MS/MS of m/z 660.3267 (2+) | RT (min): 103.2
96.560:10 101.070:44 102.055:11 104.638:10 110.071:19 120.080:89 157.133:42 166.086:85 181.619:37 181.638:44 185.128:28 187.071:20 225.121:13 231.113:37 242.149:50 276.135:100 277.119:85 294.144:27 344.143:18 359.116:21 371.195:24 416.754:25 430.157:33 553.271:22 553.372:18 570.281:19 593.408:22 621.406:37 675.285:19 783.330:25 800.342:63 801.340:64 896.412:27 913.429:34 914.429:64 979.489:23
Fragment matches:
m/z 166.086: y1+
m/z 294.144: y2+
m/z 185.128: b2+
m/z 242.149: b3+
m/z 371.195: b4+
m/z 570.281: b6+
m/z 800.342: b8+
m/z 913.429: b9+
m/z 276.135: y2-H2O+
m/z 277.119: y2-NH3+
m/z 157.133: a2+
m/z 187.071: internal GE
m/z 344.143: internal DDI
m/z 359.116: internal QDD
m/z 430.157: internal AQDD
m/z 101.070: imm(Q)
m/z 102.055: imm(E)
m/z 120.080: imm(F)
m/z 801.340: b8+ isotope
Suggested sequence: ALGEAQDDILQF (prob. 99%)
Modified residues: none; Chemical formula: C58H90N14O21; Calculated monoisotopic mass: 1318.6405 Da; Error: -1.2 ppm; Backbone bonds with an ion: 8 of 11; Observed mass: 1318.639 Da; Cleavage: one end was not made by the enzyme

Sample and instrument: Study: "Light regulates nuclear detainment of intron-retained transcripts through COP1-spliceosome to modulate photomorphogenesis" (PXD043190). organism=Arabidopsis thaliana. Proteins were digested with trypsin. How were the spectra acquired? On Orbitrap Fusion, using HCD.